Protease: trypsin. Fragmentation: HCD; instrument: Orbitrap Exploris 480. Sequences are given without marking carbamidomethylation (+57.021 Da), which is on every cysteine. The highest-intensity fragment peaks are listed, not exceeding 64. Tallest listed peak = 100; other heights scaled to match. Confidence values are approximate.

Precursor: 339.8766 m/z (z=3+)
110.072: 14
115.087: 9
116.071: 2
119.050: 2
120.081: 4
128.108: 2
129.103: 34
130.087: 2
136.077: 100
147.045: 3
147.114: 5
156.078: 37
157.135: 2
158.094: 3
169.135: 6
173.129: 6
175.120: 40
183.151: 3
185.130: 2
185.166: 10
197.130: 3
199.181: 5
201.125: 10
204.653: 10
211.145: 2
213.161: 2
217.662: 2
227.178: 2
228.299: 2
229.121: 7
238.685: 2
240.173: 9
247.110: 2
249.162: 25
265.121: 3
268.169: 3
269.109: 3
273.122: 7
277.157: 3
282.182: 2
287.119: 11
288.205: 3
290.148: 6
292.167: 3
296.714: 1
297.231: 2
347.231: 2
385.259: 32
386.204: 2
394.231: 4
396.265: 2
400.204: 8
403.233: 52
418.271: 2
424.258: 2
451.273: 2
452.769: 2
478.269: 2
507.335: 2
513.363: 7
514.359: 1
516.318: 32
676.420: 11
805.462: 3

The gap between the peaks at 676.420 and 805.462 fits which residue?
The separation is 129.042, consistent with glutamate (E) at residue mass 129.043.

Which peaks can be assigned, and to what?
175.120 = y1 +R; 288.205 = y2 +I; 385.259 = y3 +P; 676.420 = y5 +YK; 805.462 = y6 +E; 403.233 = y6^2; 452.769 = y7^2 +V; 213.161 = b2 +IV; 158.094 = y1-17; 394.231 = y6-18^2; 185.166 = a2; 183.151 = internal-PI-28; 201.125 = internal-VE-28; 211.145 = internal-PI; 229.121 = internal-VE; 292.167 = internal-YK; 136.077 = Y immonium

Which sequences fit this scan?
1. IVEYKPIR 99%

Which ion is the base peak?
Ion: Y immonium. m/z: 136.077. Corresponds to the immonium ion of tyrosine.

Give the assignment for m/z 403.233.
That peak, m/z 403.233, is y6^2: the last 6 residues (EYKPIR), charge 2+.

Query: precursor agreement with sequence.
Against the calculated m/z of 339.8746, the error is +6.0 ppm.